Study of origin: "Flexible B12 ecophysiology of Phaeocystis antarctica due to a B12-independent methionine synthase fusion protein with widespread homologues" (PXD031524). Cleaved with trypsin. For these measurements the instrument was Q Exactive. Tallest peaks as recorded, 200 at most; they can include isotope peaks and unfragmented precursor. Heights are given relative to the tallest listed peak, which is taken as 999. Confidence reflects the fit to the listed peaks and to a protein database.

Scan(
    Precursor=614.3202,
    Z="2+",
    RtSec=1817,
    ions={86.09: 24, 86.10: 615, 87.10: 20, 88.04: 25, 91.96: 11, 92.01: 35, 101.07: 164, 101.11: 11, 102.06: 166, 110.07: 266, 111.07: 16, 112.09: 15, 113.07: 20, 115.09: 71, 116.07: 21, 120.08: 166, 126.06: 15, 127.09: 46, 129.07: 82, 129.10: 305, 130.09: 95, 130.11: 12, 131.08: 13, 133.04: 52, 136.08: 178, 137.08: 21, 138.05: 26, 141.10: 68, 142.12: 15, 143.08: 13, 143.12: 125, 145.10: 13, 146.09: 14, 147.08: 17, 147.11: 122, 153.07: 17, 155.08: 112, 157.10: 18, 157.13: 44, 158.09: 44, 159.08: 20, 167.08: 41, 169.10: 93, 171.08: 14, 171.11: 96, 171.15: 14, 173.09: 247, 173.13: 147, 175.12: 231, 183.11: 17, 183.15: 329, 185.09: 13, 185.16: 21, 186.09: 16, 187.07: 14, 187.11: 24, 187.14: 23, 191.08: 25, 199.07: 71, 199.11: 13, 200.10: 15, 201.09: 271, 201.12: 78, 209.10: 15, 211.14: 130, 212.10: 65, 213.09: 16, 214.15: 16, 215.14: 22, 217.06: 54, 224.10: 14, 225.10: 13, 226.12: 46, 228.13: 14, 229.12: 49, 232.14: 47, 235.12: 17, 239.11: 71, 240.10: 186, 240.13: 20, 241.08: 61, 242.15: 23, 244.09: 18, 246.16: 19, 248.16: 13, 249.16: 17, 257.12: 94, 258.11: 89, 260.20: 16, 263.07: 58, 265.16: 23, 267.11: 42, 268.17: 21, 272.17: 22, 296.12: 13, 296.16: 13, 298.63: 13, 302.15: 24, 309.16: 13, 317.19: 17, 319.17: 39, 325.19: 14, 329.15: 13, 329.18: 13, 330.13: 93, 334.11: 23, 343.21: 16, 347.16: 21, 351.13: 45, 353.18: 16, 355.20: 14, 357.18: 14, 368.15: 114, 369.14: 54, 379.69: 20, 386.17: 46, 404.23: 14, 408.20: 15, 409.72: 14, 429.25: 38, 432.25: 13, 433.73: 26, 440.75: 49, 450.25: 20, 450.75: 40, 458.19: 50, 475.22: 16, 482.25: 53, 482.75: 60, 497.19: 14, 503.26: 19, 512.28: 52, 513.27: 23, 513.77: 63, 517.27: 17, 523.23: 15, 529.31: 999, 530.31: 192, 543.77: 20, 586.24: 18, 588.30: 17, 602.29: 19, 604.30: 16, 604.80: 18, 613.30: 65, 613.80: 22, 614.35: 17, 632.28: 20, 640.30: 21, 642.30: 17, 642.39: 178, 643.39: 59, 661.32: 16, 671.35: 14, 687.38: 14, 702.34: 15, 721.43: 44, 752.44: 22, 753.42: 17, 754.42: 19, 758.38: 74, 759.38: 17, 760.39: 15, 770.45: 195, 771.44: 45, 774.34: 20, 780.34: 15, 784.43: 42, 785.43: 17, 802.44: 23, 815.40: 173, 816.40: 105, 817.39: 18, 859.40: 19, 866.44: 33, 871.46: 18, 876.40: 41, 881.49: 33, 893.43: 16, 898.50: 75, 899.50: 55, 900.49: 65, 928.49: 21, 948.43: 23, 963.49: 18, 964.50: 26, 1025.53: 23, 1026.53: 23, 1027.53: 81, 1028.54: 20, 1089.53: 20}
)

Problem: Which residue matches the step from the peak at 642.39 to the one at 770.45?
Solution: The gap comes to 128.06. The residue that fits is glutamine (Q), residue mass 128.06.

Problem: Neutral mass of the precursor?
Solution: Using (m/z − 1.00728) × 2, the mass is 1226.626 Da.

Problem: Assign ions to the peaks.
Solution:
- 175.12: y1 +R
- 232.14: y2 +G
- 319.17: y3 +S
- 432.25: y4 +L
- 529.31: y5 +P
- 265.16: y5++
- 642.39: y6 +I
- 770.45: y7 +Q
- 201.09: b2 +AE
- 330.13: b3 +E
- 458.19: b4 +Q
- 586.24: b5 +Q
- 158.09: y1-NH3
- 302.15: y3-NH3
- 512.28: y5-NH3
- 752.44: y7-H2O
- 753.42: y7-NH3
- 881.49: y8-NH3
- 440.75: y8-H2O++
- 173.09: a2
- 355.20: PLSG internal
- 368.15: EQQ-H2O internal
- 386.17: EQQ internal
- 86.10: imm. L/I
- 101.07: imm. Q
- 102.06: imm. E
- 112.09: imm. R-NH3
- 87.10: imm. L/I M+1
- 530.31: y5 M+1
- 643.39: y6 M+1

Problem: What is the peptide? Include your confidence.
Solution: AEEQQIPLSGR
Confidence in the match: very high, 99%
Alternatives: none in contention